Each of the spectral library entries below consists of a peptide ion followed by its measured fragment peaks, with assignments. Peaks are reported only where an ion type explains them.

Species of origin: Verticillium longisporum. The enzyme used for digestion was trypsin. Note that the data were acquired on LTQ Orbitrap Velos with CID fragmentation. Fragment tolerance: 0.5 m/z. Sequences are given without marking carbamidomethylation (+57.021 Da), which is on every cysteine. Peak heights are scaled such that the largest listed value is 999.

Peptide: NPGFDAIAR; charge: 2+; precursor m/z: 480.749
195.13	58	b2-NH3
212.19	58	b2
246.24	66	y2
251.20	29	b3-H2O
269.26	27	b3
359.32	42	y3
399.18	43	b4-NH3
416.21	38	b4
423.91	552	y8++
430.35	85	y4
471.74	999	precursor-H2O++
531.23	30	b5
545.43	236	y5
585.30	33	b6-NH3
692.46	158	y6
693.63	15	y6 M+1
698.28	43	b7-NH3
749.41	243	y7
750.36	16	y7 M+1
Posterior probability: 0.99